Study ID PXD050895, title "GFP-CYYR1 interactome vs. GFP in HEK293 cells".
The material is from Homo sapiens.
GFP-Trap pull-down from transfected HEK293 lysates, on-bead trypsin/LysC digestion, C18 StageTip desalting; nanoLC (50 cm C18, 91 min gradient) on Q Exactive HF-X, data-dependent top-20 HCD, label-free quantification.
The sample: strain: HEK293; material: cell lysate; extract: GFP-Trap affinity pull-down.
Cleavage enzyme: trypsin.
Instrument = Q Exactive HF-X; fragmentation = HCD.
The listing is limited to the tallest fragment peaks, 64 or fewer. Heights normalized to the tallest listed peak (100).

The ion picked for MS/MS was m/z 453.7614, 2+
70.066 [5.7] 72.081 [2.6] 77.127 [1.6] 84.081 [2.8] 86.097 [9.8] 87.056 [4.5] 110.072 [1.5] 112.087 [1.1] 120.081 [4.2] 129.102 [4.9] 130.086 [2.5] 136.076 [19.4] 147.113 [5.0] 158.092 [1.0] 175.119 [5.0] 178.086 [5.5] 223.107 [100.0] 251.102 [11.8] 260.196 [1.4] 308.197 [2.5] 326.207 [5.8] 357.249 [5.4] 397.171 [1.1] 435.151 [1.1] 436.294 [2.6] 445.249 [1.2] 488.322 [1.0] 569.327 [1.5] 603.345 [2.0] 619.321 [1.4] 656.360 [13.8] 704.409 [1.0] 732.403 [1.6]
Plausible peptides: {"FRDSILR": "90%"}
Mods: none
Molecular formula: C40H67N13O11
Calculated mass: 905.5083 Da
Precursor error: -0.1 ppm
Backbone bonds with an ion: 4 of 6
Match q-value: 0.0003
Protein match: Fatty acid synthase (FASN, P49327)
Residues: 516-522
Taxon: Homo sapiens
Identified fragments: 86.097 [imm L/I], 112.087 [imm R-NH3], 120.081 [imm F], 158.092 [y1-NH3], 175.119 [y1], 445.249 [p-NH3^2+], 488.322 [y4], 603.345 [y5], 619.321 [b5], 704.409 [a6], 732.403 [b6]